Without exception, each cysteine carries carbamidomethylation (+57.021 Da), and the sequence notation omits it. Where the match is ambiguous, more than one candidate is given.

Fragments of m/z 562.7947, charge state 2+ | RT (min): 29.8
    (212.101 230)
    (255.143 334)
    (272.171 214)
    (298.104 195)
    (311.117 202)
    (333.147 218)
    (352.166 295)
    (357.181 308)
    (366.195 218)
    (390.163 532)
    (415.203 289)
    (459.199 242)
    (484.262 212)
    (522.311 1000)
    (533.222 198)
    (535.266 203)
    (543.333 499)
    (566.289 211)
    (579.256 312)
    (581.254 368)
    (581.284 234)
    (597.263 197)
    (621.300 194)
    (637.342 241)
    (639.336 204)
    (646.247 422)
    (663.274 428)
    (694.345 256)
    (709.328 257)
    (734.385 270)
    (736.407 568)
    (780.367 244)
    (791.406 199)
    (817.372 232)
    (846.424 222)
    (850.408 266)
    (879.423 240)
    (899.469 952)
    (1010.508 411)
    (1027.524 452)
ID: PQYVDHIPR
Posterior probability: 0.99
Modified residues: none
Molecular formula: C51H77N15O14
Monoisotopic mass: 1123.5774 Da
Explained intensity: 33%
Protein: ABC transporter E family member 2 (ABCE2, Q8LPJ4)
Peak identities:
- 272.171: y2
- 522.311: y4
- 637.342: y5
- 736.407: y6
- 899.469: y7
- 1027.524: y8
- 255.143: y2-NH3
- 1010.508: y8-NH3

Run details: Sampled organism(s): Arabidopsis thaliana. The digestion used trypsin. For these measurements the instrument was maXis.